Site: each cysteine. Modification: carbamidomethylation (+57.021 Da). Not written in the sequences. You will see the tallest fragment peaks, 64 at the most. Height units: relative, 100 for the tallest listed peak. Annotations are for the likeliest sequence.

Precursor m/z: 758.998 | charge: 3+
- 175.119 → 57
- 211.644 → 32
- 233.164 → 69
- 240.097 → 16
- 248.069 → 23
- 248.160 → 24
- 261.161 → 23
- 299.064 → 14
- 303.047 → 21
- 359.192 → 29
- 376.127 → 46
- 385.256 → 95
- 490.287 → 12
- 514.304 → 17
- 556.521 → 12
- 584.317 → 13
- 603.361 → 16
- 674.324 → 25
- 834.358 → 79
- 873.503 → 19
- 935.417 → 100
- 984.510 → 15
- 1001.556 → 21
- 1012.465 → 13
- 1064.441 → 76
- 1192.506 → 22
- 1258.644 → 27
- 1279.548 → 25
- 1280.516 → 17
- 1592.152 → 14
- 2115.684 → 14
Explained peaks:
| m/z | ion |
|---|---|
| 175.119 | y1 |
| 385.256 | y3 |
| 514.304 | y4 |
| 674.324 | y5 |
| 834.358 | y6 |
| 935.417 | y7 |
| 1064.441 | y8 |
| 1192.506 | y9 |
| 1279.548 | y10 |
| 248.069 | b2 |
| 376.127 | b3 |
Rank 1: SCQLGSSLYSQETCCEPIR [0.99]
Mods: only the fixed ones
Formula: C91H147N27O35S3
Calculated monoisotopic mass: 2273.9715 Da
Intensity explained: 57%
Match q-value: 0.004
Neutral mass: 2273.972 Da
Termini: one end was not made by the enzyme
Residues whose order the peaks leave open: S1-C2, L4-Y9, P17-I18

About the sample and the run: Sample details: organism: soil microbial community; material: topsoil (0-10 cm, composite); extract: SDS boiling extraction, in-gel tryptic digest. Enzyme used for proteolysis: trypsin. Instrument used: Q Exactive. Fragmentation used: HCD.